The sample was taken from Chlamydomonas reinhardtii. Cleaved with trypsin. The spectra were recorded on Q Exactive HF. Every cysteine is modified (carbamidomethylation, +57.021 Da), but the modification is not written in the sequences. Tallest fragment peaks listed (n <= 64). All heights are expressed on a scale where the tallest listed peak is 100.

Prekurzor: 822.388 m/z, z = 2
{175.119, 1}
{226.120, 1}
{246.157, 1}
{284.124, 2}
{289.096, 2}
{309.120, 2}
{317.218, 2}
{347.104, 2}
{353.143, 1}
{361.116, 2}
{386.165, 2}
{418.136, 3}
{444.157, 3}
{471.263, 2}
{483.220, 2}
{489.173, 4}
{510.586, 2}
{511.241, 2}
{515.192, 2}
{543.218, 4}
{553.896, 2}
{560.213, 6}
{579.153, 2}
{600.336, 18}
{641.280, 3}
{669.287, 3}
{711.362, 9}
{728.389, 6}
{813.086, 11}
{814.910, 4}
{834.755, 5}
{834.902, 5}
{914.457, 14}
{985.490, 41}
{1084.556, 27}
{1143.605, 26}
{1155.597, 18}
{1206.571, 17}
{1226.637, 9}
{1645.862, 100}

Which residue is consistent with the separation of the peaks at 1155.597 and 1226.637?
The gap is 71.040, which matches alanine (A), residue mass 71.037.

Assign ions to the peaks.
| m/z | ion |
|---|---|
| 317.218 | y3 +VAK |
| 600.336 | y6 +PAD |
| 728.389 | y7 +Q |
| 914.457 | y9 +AD |
| 985.490 | y10 +A |
| 1084.556 | y11 +V |
| 1155.597 | y12 +A |
| 1226.637 | y13 +A |
| 289.096 | b3 +AGC |
| 418.136 | b4 +E |
| 489.173 | b5 +A |
| 560.213 | b6 +A |
| 711.362 | y7-NH3 |
| 641.280 | b7-H2O |
| 226.120 | internal-QP |
| 284.124 | internal-PAD |
| 361.116 | internal-CEA |
| 386.165 | internal-AADQ |

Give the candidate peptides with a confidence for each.
AGCEAAVAADQPADVAK [confident, 99%]

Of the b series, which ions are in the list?
b3, b4, b5 and b6.

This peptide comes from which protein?
RRM domain-containing protein (CHLRE_12g546700v5, A0A2K3D6H8), residues 288 to 304.

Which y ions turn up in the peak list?
y3, y6, y7, y9, y10, y11, y12 and y13.